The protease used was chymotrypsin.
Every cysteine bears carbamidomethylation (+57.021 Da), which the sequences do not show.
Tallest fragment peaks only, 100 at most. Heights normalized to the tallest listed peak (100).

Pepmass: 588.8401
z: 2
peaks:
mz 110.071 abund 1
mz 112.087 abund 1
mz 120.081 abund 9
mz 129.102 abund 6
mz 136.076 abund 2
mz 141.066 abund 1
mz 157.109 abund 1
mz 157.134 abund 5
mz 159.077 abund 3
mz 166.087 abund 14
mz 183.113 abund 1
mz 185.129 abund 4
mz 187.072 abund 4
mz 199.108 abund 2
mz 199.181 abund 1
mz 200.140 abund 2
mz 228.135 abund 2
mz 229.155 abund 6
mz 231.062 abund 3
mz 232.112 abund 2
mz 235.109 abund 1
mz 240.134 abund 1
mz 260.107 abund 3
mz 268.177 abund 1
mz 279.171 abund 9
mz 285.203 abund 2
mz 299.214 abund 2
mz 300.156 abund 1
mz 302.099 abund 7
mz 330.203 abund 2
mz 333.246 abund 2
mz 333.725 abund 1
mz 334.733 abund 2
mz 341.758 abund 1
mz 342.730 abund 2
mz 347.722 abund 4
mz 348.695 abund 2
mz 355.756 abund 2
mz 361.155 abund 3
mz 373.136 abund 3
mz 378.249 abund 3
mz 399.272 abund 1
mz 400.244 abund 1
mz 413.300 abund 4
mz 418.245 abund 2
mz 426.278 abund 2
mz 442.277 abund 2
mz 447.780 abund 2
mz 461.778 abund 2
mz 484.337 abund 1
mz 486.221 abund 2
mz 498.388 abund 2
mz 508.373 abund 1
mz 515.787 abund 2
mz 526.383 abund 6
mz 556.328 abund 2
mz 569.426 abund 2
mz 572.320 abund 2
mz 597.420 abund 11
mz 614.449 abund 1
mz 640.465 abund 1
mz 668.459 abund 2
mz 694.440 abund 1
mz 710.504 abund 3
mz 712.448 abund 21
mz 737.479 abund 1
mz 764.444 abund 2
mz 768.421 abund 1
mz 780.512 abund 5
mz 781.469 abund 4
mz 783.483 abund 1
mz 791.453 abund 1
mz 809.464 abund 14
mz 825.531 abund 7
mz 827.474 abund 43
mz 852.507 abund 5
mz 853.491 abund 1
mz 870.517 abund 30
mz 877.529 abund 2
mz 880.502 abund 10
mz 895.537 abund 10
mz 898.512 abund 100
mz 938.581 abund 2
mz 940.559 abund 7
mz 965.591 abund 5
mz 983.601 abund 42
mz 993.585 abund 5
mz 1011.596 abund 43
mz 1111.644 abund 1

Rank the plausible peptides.
RKKLADDALF (confidence 99%)

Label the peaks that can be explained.
112.087 [immonium R-17] | 120.081 [immonium F] | 157.134 [internal-LA-28] | 159.077 [internal-AD-28] | 166.087 [y1] | 185.129 [internal-LA] | 187.072 [internal-AD] | 231.062 [internal-DD] | 268.177 [b2-17] | 279.171 [y2] | 285.203 [b2] | 299.214 [b5^2] | 300.156 [internal-LAD] | 302.099 [internal-ADD] | 347.722 [b6-18^2] | 373.136 [internal-ADDA] | 413.300 [b3] | 498.388 [a4] | 508.373 [b4-18] | 526.383 [b4] | 569.426 [a5] | 597.420 [b5] | 694.440 [b6-18] | 712.448 [b6] | 809.464 [b7-18] | 827.474 [b7] | 870.517 [a8] | 880.502 [b8-18] | 898.512 [b8] | 983.601 [a9] | 993.585 [b9-18] | 1011.596 [b9]

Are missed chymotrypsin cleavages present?
Yes; the enzyme missed 2, after L4 and L9.

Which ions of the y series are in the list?
y1 and y2.

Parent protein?
Ribosome production factor 2 homolog (Y54E10A.10, Q9N3F0), residues 225 to 234.